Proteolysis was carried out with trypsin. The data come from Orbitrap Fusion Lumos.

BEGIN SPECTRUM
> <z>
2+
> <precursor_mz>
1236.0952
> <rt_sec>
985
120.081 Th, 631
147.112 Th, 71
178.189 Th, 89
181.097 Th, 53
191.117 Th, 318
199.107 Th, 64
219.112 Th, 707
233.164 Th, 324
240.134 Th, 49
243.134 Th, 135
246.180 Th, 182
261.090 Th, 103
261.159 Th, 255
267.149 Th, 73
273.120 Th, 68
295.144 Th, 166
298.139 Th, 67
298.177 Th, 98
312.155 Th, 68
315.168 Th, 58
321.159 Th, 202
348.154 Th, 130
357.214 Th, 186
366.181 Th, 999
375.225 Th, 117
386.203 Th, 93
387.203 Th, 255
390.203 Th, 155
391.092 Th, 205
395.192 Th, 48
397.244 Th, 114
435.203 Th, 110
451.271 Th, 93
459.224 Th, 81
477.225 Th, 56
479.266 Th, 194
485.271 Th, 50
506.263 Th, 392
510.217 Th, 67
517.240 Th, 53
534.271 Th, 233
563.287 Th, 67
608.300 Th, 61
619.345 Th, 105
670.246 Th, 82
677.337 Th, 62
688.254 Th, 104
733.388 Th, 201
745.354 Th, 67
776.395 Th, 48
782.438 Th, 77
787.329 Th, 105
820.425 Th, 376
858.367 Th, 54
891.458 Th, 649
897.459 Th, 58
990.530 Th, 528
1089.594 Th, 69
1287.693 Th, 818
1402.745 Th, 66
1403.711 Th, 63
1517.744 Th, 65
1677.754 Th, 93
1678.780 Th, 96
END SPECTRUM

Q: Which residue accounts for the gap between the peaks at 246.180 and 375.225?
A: The step is 129.045; glutamate (E) has residue mass 129.043 and matches it.

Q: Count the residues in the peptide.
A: Peptide length = 22 residues.

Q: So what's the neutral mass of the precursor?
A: It comes to 2470.176 Da, via (m/z − 1.00728) × 2.

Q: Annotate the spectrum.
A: b3 (366.181) | y12 (1287.693) | b2 (219.112) | y8 (891.458) | imm F (120.081) | y9 (990.530) | y4 (506.263) | y7 (820.425) | internal-FI-CO (233.164) | a2 (191.117) | internal-FI (261.159) | internal-C[+57.0215]DD (391.092) | y6 (733.388) | b4 (479.266) | y3-H2O (357.214) | y2 (246.180) | internal-FF (295.144) | internal-FIE (390.203) | internal-IE (243.134) | y3 (375.225) | internal-PTVV (397.244) | y5 (619.345) | internal-ME (261.090) | internal-PTV (298.177) | a4 (451.271) | internal-ASNI (386.203) | internal-FF-CO (267.149) | y1 (147.112) | y10 (1089.594) | internal-ASN (273.120) | y14 (1517.744) | internal-PT (199.107) | b5 (608.300) | internal-SNI (315.168) | internal-PT-H2O (181.097) | b7-H2O (776.395)

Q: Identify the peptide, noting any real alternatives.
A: {"AFFIESVC[+57.0215]DDPTVVASNIMEVK": "99%"}

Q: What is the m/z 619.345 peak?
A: m/z 619.345: y5, the last 5 residues (IMEVK), charge 1+.

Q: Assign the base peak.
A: m/z 366.181, ion b3, the first 3 residues (AFF), charge 1+.